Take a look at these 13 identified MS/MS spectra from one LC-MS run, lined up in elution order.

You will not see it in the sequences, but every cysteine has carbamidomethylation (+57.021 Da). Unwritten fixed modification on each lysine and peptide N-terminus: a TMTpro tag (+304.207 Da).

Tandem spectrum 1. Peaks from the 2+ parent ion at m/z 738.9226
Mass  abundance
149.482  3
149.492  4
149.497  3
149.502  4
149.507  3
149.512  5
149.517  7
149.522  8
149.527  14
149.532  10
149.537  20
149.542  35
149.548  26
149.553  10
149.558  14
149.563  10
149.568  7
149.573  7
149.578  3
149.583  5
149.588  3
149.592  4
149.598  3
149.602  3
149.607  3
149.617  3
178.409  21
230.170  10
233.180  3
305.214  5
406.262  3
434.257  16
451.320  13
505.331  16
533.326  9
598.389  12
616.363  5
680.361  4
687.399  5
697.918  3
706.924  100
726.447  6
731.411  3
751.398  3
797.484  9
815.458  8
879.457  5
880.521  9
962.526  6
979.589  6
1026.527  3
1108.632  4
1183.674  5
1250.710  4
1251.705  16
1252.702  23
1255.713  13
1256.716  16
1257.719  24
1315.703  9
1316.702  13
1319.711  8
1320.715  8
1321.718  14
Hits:
* EVM[Oxidation]AQFK 0.99
Modified residues: oxidation on M3
Monoisotopic mass: 1475.8303 Da
Share of listed intensity explained: 37%
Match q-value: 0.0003
Order not shown by the fragments: none
Annotation: {"305.214": "tag ion", "406.262": "a1", "434.257": "b1", "451.320": "y1", "505.331": "a2", "533.326": "b2", "598.389": "y2", "616.363": "b3-CH4SO", "680.361": "b3", "687.399": "b4-CH4SO", "706.924": "p-CH4SO²⁺", "726.447": "y3", "751.398": "b4", "797.484": "y4", "815.458": "b5-CH4SO", "879.457": "b5", "880.521": "y5-CH4SO", "962.526": "b6-CH4SO", "979.589": "y6-CH4SO", "1026.527": "b6"}

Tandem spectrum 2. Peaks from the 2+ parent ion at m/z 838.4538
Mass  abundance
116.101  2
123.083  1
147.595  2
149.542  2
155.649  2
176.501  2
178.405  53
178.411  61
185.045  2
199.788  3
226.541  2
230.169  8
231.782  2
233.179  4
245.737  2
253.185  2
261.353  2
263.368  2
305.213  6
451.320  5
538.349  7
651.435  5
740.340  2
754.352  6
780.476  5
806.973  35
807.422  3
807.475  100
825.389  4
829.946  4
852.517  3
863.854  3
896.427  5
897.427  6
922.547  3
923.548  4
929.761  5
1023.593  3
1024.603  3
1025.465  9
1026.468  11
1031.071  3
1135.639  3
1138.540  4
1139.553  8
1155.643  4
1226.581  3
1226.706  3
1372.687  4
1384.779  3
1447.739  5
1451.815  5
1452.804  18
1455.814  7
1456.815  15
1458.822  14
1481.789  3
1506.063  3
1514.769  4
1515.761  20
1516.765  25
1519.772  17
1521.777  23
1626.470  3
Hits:
* GCMTAAEISK 0.90
Modified residues: only the fixed ones
Monoisotopic mass: 1674.8930 Da
Share of listed intensity explained: 13%
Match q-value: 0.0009
Order not shown by the fragments: G1-M3
Annotation: {"305.213": "tag ion", "451.320": "y1", "538.349": "y2", "651.435": "y3", "754.352": "b4", "780.476": "y4", "825.389": "b5", "829.946": "p-NH3²⁺", "896.427": "b6", "922.547": "y6", "1023.593": "y7", "1024.603": "y7 iso1", "1025.465": "b7", "1026.468": "b7 iso1", "1138.540": "b8"}

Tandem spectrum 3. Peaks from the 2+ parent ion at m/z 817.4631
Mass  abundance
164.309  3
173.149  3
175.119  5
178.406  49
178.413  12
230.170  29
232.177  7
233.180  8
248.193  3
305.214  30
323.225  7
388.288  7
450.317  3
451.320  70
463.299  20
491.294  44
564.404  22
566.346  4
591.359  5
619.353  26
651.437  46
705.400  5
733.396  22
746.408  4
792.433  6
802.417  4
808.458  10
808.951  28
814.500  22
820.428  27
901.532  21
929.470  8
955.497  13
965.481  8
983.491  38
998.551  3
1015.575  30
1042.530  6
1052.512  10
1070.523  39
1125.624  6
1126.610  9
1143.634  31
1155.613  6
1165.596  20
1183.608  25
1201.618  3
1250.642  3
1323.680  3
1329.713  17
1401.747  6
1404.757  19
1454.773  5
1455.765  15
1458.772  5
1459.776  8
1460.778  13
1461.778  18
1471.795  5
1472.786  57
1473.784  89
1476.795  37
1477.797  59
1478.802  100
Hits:
* WQNSYSIK 0.99
Modified residues: only the fixed ones
Monoisotopic mass: 1632.9121 Da
Share of listed intensity explained: 51%
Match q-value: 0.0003
Order not shown by the fragments: none
Annotation: {"305.214": "tag ion", "451.320": "y1", "463.299": "a1", "491.294": "b1", "564.404": "y2", "591.359": "a2", "619.353": "b2", "651.437": "y3", "705.400": "a3", "733.396": "b3", "792.433": "a4", "802.417": "b4-H2O", "808.458": "p-H2O²⁺", "808.951": "p-NH3²⁺", "814.500": "y4", "820.428": "b4", "901.532": "y5", "955.497": "a5", "965.481": "b5-H2O", "983.491": "b5", "998.551": "y6-NH3", "1015.575": "y6", "1042.530": "a6", "1052.512": "b6-H2O", "1070.523": "b6", "1125.624": "y7-H2O", "1126.610": "y7-NH3", "1143.634": "y7", "1155.613": "a7", "1165.596": "b7-H2O", "1183.608": "b7"}

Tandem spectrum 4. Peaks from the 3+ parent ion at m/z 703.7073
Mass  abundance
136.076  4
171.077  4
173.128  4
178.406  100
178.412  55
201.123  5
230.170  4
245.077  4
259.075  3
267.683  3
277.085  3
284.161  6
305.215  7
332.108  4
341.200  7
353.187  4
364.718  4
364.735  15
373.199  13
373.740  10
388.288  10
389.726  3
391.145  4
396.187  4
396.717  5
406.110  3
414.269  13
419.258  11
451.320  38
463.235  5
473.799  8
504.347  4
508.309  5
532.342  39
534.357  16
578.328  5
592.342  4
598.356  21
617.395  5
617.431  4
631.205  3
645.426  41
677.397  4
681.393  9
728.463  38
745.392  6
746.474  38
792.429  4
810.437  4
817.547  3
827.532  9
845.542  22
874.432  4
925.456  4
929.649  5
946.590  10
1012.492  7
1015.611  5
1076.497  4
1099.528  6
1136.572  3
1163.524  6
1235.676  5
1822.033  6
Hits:
* NLLTVTSSDEM[Oxidation]M[Oxidation]K 0.99
Modified residues: oxidation on M11 and oxidation on M12
Monoisotopic mass: 2108.0990 Da
Share of listed intensity explained: 57%
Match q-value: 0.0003
Order not shown by the fragments: S8-D9
Annotation: {"173.128": "int TV-CO", "201.123": "int TV", "245.077": "int DE", "259.075": "int EM[Oxidation]-H2O", "277.085": "int EM[Oxidation]", "305.215": "tag ion", "332.108": "int SDE", "341.200": "y3-CH4SO²⁺", "373.199": "y3²⁺", "391.145": "int TSSD", "419.258": "b1", "451.320": "y1", "504.347": "a2", "532.342": "b2", "534.357": "y2-CH4SO", "598.356": "y2", "617.431": "a3", "645.426": "b3", "681.393": "y3-CH4SO", "728.463": "b4-H2O", "745.392": "y3", "746.474": "b4", "810.437": "y4-CH4SO", "817.547": "a5", "827.532": "b5-H2O", "845.542": "b5", "874.432": "y4", "925.456": "y5-CH4SO", "946.590": "b6", "1012.492": "y6-CH4SO", "1015.611": "b7-H2O", "1076.497": "y6", "1099.528": "y7-CH4SO", "1163.524": "y7", "1235.676": "b9"}

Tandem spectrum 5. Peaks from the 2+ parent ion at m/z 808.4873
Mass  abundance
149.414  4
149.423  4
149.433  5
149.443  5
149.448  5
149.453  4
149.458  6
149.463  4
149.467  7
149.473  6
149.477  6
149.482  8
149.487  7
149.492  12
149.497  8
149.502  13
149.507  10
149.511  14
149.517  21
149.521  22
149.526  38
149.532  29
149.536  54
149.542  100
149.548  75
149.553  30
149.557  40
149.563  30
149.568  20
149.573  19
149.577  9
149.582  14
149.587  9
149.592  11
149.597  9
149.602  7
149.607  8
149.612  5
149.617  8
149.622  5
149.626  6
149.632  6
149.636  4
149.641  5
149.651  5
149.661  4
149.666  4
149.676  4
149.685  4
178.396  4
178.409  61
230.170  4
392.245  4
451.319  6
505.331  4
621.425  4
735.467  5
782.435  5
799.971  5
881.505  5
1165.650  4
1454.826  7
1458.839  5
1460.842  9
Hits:
* SLYNVNGLK 0.90
Modified residues: only the fixed ones
Monoisotopic mass: 1614.9590 Da
Share of listed intensity explained: 5%
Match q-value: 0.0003
Order not shown by the fragments: Y3-N4, G7-L8
Annotation: {"392.245": "b1", "451.319": "y1", "505.331": "b2", "621.425": "y3", "735.467": "y4", "782.435": "b4", "799.971": "p-NH3²⁺", "881.505": "b5", "1165.650": "b8"}

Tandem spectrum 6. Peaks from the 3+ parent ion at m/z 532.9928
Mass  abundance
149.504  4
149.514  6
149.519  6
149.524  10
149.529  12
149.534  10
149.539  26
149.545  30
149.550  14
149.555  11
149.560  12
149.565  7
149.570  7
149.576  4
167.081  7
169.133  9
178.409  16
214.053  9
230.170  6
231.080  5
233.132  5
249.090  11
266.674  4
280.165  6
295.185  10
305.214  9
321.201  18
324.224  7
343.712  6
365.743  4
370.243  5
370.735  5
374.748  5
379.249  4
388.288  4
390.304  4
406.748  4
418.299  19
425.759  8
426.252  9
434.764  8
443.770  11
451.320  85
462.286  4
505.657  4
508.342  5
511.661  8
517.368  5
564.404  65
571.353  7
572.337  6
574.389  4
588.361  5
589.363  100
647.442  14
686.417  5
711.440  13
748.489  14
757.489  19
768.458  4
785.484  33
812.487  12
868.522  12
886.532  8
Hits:
* LNGPVTM[Oxidation]LK 0.99
Modified residues: oxidation on M7
Monoisotopic mass: 1595.9566 Da
Share of listed intensity explained: 57%
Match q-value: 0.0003
Order not shown by the fragments: N2-G3
Annotation: {"231.080": "int TM[Oxidation]-H2O", "249.090": "int TM[Oxidation]", "305.214": "tag ion", "374.748": "y4-CH4SO²⁺", "390.304": "a1", "406.748": "y4²⁺", "418.299": "b1", "451.320": "y1", "511.661": "p-CH4SO³⁺", "564.404": "y2", "571.353": "b3-H2O", "572.337": "b3-NH3", "589.363": "b3", "647.442": "y3-CH4SO", "686.417": "b4", "711.440": "y3", "748.489": "y4-CH4SO", "757.489": "a5", "768.458": "b5-NH3", "785.484": "b5", "812.487": "y4", "868.522": "b6-H2O", "886.532": "b6"}

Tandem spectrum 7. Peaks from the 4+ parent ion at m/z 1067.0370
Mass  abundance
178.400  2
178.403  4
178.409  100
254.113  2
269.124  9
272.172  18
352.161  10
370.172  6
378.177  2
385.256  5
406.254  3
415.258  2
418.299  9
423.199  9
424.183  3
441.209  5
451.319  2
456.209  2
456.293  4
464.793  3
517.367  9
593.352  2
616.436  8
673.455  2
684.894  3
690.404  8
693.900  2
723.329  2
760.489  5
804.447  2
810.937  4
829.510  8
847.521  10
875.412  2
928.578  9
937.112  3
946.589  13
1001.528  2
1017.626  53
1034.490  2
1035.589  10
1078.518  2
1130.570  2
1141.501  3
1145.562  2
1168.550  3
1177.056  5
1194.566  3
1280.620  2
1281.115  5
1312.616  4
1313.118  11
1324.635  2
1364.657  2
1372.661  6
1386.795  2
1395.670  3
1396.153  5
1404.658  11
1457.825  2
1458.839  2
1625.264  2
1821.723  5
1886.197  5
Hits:
* IVVGSSVAPGNTAPSPSSPTSPTSDATTSLEM[Oxidation]NNPHAIPR 0.99
Modified residues: oxidation on M32
Monoisotopic mass: 4264.1242 Da
Share of listed intensity explained: 57%
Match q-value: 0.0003
Order not shown by the fragments: P9-T12, P14-S15, P16-S18, P19-S21, P22-L30, E31-N33, P39-R40
Annotation: {"269.124": "int PGN", "272.172": "y2", "370.172": "int PGNT", "385.256": "y3", "418.299": "b1", "441.209": "int PGNTA", "456.209": "int PSPSS", "456.293": "y4", "517.367": "b2", "593.352": "y5", "616.436": "b3", "673.455": "b4", "690.404": "y6", "760.489": "b5", "804.447": "y7", "829.510": "b6-H2O", "847.521": "b6", "875.412": "y25³⁺", "928.578": "b7-H2O", "946.589": "b7", "1001.528": "y9-CH4SO", "1017.626": "b8", "1034.490": "y19²⁺", "1130.570": "y10-CH4SO", "1168.550": "y22-NH3²⁺", "1177.056": "y22²⁺", "1194.566": "y10", "1280.620": "y25-CH4SO²⁺", "1281.115": "y25-CH4SO²⁺ iso1", "1312.616": "y25²⁺", "1313.118": "y25²⁺ iso1", "1372.661": "y27-CH4SO²⁺", "1386.795": "b12", "1396.153": "y27-NH3²⁺", "1404.658": "y27²⁺", "1457.825": "b13", "1458.839": "b13 iso1"}

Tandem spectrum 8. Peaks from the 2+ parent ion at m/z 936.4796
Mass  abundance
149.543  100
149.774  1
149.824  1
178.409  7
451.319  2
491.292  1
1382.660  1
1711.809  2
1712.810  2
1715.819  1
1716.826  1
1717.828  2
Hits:
* WTCTEFYEK 0.90
Modified residues: only the fixed ones
Monoisotopic mass: 1870.9421 Da
Share of listed intensity explained: 2%
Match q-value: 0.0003
Order not shown by the fragments: T2-E8
Annotation: {"451.319": "y1", "491.292": "b1"}

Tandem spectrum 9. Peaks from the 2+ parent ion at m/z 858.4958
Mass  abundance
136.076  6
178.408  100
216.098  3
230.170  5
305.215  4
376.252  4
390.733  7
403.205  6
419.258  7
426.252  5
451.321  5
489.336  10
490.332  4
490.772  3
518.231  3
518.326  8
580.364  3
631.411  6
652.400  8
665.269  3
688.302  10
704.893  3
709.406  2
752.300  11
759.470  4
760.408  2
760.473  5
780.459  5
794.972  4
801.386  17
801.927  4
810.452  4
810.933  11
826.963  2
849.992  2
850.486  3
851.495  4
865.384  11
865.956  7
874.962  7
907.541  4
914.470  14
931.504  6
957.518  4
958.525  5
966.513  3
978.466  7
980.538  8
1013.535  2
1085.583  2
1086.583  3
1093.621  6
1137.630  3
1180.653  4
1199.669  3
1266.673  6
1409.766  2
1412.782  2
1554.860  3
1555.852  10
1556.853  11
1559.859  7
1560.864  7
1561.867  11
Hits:
* NVLQFTEEK 0.90
Modified residues: only the fixed ones
Monoisotopic mass: 1714.9751 Da
Share of listed intensity explained: 14%
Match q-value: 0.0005
Order not shown by the fragments: none
Annotation: {"305.215": "tag ion", "419.258": "b1", "451.321": "y1", "490.332": "a2", "518.326": "b2", "580.364": "y2", "631.411": "b3", "709.406": "y3", "759.470": "b4", "810.452": "y4", "957.518": "y5", "958.525": "y5 iso1", "1085.583": "y6", "1180.653": "y7-H2O"}

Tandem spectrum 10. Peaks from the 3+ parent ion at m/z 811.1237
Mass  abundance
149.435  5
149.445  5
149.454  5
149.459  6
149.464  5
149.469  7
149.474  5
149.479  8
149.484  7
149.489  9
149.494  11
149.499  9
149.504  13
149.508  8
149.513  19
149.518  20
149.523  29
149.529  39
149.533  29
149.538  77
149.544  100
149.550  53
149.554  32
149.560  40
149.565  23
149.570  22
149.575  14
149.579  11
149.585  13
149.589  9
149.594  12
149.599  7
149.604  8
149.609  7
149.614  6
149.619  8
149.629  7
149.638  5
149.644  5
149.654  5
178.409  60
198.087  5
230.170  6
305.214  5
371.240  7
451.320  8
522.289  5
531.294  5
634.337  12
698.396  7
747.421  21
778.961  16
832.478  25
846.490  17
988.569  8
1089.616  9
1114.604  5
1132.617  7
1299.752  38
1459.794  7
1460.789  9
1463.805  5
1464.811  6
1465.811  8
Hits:
* AEELVNTAPLTGVPQHVPVR 0.90
Modified residues: only the fixed ones
Monoisotopic mass: 2430.3555 Da
Share of listed intensity explained: 15%
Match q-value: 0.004
Order not shown by the fragments: A1-E3, N6-A8, P9-L10, G12-V13, P14-V17, P18-R20
Annotation: {"305.214": "tag ion", "371.240": "y3", "634.337": "b3", "747.421": "b4", "832.478": "y7", "846.490": "b5", "988.569": "y9", "1089.616": "y10", "1114.604": "b8-H2O", "1132.617": "b8", "1299.752": "y12"}

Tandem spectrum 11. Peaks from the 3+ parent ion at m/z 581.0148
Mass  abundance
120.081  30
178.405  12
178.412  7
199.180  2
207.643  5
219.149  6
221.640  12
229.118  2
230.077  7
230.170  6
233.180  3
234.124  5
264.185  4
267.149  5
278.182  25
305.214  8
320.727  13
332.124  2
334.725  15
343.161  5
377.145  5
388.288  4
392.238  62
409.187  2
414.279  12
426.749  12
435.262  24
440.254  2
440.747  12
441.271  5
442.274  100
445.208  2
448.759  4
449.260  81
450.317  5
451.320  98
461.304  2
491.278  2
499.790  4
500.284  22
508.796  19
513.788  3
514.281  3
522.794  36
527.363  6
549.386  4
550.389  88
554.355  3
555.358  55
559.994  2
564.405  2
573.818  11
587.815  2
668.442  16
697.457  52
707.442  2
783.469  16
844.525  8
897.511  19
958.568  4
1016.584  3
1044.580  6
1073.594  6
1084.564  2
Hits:
* HIIDNFFVK 0.99
Modified residues: only the fixed ones
Monoisotopic mass: 1740.0220 Da
Share of listed intensity explained: 80%
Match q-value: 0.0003
Order not shown by the fragments: none
Annotation: {"120.081": "imm(F)", "221.640": "b1²⁺", "229.118": "int ID", "230.077": "int DN", "278.182": "b2²⁺", "305.214": "tag ion", "334.725": "b3²⁺", "343.161": "int IDN", "377.145": "int DNF", "392.238": "b4²⁺", "409.187": "int NFF", "414.279": "a1", "440.254": "b5-H2O²⁺", "440.747": "b5-NH3²⁺", "442.274": "b1", "449.260": "b5²⁺", "451.320": "y1", "513.788": "b6-H2O²⁺", "514.281": "b6-NH3²⁺", "522.794": "b6²⁺", "527.363": "a2", "550.389": "y2", "555.358": "b2", "587.815": "b7-NH3²⁺", "668.442": "b3", "697.457": "y3", "783.469": "b4", "844.525": "y4", "897.511": "b5", "958.568": "y5", "1016.584": "a6", "1044.580": "b6", "1073.594": "y6"}

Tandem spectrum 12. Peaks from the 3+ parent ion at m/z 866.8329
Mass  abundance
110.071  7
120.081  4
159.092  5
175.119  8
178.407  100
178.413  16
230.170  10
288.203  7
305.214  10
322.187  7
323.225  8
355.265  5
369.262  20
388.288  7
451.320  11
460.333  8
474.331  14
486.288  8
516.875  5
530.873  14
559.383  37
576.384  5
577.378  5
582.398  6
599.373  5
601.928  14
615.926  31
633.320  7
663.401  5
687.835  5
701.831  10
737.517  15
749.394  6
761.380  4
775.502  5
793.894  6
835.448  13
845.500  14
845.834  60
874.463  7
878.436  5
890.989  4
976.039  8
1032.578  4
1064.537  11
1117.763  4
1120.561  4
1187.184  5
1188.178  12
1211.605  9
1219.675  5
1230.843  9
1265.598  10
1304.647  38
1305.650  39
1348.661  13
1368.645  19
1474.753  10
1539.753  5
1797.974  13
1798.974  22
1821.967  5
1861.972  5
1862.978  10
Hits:
* KPLLGLPSYM[Oxidation]LQSEELR 0.99
Modified residues: oxidation on M10
Monoisotopic mass: 2597.4748 Da
Share of listed intensity explained: 45%
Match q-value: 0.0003
Order not shown by the fragments: P2-L3, P7-M10, S13-E15
Annotation: {"175.119": "y1", "288.203": "y2", "305.214": "tag ion", "369.262": "b1²⁺", "474.331": "b3²⁺", "530.873": "b4²⁺", "559.383": "b5²⁺", "615.926": "b6²⁺", "633.320": "y5", "737.517": "b1", "761.380": "y6", "845.500": "p-CH4SO³⁺", "874.463": "y7", "1117.763": "b5", "1120.561": "y9-CH4SO", "1230.843": "b6", "1304.647": "y11-CH4SO", "1305.650": "y11-CH4SO iso1", "1368.645": "y11", "1474.753": "y13-CH4SO", "1797.974": "y16-CH4SO", "1798.974": "y16-CH4SO iso1", "1861.972": "y16", "1862.978": "y16 iso1"}

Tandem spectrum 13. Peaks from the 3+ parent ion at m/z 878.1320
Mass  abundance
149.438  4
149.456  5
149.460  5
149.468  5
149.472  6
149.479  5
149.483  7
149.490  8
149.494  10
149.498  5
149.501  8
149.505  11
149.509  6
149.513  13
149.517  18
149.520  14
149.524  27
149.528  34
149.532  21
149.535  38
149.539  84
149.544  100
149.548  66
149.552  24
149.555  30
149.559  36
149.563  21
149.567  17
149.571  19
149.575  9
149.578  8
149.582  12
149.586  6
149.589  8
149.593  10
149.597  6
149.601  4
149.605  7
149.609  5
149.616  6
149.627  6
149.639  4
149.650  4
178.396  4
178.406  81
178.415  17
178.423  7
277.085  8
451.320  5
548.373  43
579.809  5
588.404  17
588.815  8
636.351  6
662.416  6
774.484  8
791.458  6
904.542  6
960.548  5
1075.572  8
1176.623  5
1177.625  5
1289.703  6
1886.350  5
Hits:
* GIIWGEDTLM[Oxidation]EYLENPK 0.90
Modified residues: oxidation on M10
Monoisotopic mass: 2631.3751 Da
Share of listed intensity explained: 12%
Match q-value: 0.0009
Order not shown by the fragments: G1-I3, G5-E6, M10-Y12
Annotation: {"451.320": "y1", "548.373": "y2", "588.404": "b3", "662.416": "y3", "774.484": "b4", "791.458": "y4", "904.542": "y5", "960.548": "b6", "1075.572": "b7", "1176.623": "b8", "1177.625": "b8 iso1", "1289.703": "b9"}

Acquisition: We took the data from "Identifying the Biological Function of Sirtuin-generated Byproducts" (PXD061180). The sample was taken from Homo sapiens. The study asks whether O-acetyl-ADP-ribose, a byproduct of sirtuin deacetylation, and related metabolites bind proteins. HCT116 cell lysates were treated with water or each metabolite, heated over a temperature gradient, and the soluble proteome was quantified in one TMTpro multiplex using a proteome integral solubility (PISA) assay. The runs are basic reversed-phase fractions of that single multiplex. Experimental condition: strain: HCT116; material: cell lysate; extract: soluble fraction after 48-58 °C heat gradient; multiplexed treatments: water control, O-acetyl-ADP-ribose, ADP-ribose, nicotinamide, NAD, AMP (1 mM each). Digestion protease: trypsin. Mass spectrometer Orbitrap Fusion Lumos, fragmentation HCD.